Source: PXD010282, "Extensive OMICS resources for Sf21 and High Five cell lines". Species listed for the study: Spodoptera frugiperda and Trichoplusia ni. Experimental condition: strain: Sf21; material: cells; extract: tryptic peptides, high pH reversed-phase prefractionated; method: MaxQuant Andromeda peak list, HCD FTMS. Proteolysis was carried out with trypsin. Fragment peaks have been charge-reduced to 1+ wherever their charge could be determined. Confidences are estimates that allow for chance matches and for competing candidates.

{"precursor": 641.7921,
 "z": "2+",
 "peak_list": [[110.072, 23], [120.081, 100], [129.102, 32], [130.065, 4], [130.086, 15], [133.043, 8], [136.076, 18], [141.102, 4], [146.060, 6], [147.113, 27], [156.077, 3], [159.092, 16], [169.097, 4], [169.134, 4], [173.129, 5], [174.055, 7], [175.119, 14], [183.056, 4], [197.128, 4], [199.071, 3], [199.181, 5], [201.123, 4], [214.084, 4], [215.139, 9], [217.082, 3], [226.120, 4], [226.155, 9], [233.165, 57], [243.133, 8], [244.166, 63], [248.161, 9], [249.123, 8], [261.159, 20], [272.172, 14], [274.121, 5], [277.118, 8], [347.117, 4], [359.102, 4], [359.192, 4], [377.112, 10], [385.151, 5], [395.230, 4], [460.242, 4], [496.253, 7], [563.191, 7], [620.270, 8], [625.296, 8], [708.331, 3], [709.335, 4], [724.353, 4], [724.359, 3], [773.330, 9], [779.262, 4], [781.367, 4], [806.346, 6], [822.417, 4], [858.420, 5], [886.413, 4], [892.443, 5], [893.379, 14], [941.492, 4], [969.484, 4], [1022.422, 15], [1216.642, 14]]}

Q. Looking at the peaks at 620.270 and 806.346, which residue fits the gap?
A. The gap comes to 186.076. The residue that fits is tryptophan (W), residue mass 186.079.

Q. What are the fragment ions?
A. 147.113 = y1; 244.166 = y2; 359.192 = y3; 460.242 = y4; 620.270 = y5; 806.346 = y6; 893.379 = y7; 1022.422 = y8; 261.159 = b2; 129.102 = y1-H2O; 130.086 = y1-NH3; 226.155 = y2-H2O; 233.165 = a2; 199.071 = int ES-H2O; 217.082 = int ES; 249.123 = int FE-CO; 274.121 = int SW; 277.118 = int FE; 347.117 = int WC[Carbamidomethyl]; 359.102 = int C[Carbamidomethyl]TD-H2O; 377.112 = int C[Carbamidomethyl]TD; 563.191 = int ESWC[Carbamidomethyl]; 120.081 = imm F; 133.043 = imm C(cam); 159.092 = imm W

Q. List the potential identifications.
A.
- LFESWC[Carbamidomethyl]TDPK: near certain